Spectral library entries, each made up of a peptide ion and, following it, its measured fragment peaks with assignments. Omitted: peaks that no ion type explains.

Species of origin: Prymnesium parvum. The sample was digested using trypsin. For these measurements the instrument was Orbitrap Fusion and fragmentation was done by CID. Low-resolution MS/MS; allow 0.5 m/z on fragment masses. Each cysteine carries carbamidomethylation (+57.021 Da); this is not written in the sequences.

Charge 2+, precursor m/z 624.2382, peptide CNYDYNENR
[258.08,19] "b2-NH3"
[272.18,23] "y2-NH3"
[275.09,100] "b2"
[289.17,75] "y2"
[418.24,75] "y3"
[419.38,26] "y3 isotope"
[438.11,77] "b3"
[532.25,83] "y4"
[536.21,46] "b4-NH3"
[553.16,43] "b4"
[695.34,68] "y5"
[716.38,20] "b5"
[810.34,96] "y6"
[942.35,24] "b7-NH3"
[973.42,81] "y7"
Estimated confidence: near certain, 99%

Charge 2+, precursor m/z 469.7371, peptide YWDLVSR
[175.10,3] "y1"
[262.13,11] "y2"
[322.16,27] "a2"
[350.20,61] "b2"
[361.22,14] "y3"
[362.08,1] "y3 isotope"
[460.71,4] "prec-H2O++"
[465.18,4] "b3"
[474.31,8] "y4"
[475.29,2] "y4 isotope"
[578.30,5] "b4"
[589.35,100] "y5"
[590.37,27] "y5 isotope"
[649.32,3] "a5"
[677.37,5] "b5"
[678.34,1] "b5 isotope"
[775.52,7] "y6"
[776.47,4] "y6 isotope"
Estimated confidence: near certain, 99%

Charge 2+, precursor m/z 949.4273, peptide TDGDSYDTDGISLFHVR
[411.21,31] "y3"
[412.25,6] "y3 isotope"
[541.21,7] "y4-NH3"
[558.27,49] "y4"
[621.19,10] "b6-H2O"
[671.43,24] "y5"
[736.36,11] "b7-H2O"
[737.49,5] "b7-H2O isotope"
[754.25,24] "b7"
[758.41,100] "y6"
[841.47,6] "y15++"
[855.36,6] "b8"
[871.41,6] "y7"
[928.44,39] "y8"
[970.33,19] "b9"
[1027.38,5] "b10"
[1043.60,17] "y9"
[1122.37,9] "b11-H2O"
[1140.39,16] "b11"
[1144.71,33] "y10"
[1242.61,9] "y11-NH3"
[1259.70,19] "y11"
Estimated confidence: near certain, 99%

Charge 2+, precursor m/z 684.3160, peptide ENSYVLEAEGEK
[244.03,5] "b2"
[462.18,15] "y4"
[476.13,30] "b4-H2O"
[494.24,8] "b4"
[533.25,38] "y5"
[534.26,7] "y5 isotope"
[575.21,85] "b5-H2O"
[644.36,7] "y6-H2O"
[662.32,48] "y6"
[675.72,68] "prec-H2O++"
[775.42,100] "y7"
[776.45,50] "y7 isotope"
[817.32,19] "b7-H2O"
[874.50,57] "y8"
[875.48,9] "y8 isotope"
[1035.44,6] "b9"
[1037.63,11] "y9"
[1124.52,10] "y10"
[1125.59,7] "y10 isotope"
[1204.47,6] "b11-NH3"
Estimated confidence: near certain, 99%